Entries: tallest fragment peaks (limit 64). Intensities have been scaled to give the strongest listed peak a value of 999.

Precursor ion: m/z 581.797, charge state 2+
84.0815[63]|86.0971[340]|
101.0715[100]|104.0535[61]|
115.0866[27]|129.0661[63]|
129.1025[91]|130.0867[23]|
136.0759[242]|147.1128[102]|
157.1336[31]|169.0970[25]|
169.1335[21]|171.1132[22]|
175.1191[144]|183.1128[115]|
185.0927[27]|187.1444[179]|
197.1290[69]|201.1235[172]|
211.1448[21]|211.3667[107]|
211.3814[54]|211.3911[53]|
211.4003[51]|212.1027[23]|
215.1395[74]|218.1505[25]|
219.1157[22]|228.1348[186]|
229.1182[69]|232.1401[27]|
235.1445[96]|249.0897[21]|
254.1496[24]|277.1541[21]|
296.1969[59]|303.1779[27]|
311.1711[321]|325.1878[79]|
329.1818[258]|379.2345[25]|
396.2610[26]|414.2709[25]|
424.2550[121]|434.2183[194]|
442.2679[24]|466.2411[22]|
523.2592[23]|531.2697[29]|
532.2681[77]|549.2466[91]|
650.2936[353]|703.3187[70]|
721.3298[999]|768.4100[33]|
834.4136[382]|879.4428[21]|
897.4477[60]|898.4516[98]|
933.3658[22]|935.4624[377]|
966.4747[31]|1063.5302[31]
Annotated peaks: y1 (175.1191), y2 (232.1401), y3 (303.1779), y4 (434.2183), y5 (549.2466), y6 (650.2936), y7 (721.3298), y8 (834.4136), y9 (935.4624), b2 (129.0661), b3 (228.1348), b4 (329.1818), b5 (442.2679), y7-H2O (703.3187), b4-H2O (311.1711), b5-H2O (424.2550), a2 (101.0715), a5 (414.2709), AV internal (171.1132), VT-H2O internal (183.1128), TI-CO internal (187.1444), TI-H2O internal (197.1290), VT internal (201.1235), TI internal (215.1395), imm. L/I (86.0971), imm. M (104.0535)
Peptide matches:
#1 GAVTIATN[+0.9840]MAGR (prob. 0.99)
PTMs: deamidation on N8
Molecular formula: C47H83N15O17S
Bonds covered: 10 of 11
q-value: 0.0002
Organism: Synechocystis sp.
Measured neutral mass: 1161.579 Da
Order not shown by the fragments: G1-A2

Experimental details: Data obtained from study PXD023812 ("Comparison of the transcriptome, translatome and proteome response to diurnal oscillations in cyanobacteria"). The biological source of the sample is Synechocystis sp. PCC 6803 substr. GT-I. Sample details: strain: PCC 6803 substrain GT-I; material: cells; medium: BG-11; setting: turbidostat photobioreactor, artificial day-night light regime, 7% CO2. The digest was prepared with trypsin. Instrument: Q Exactive HF; fragmentation: HCD.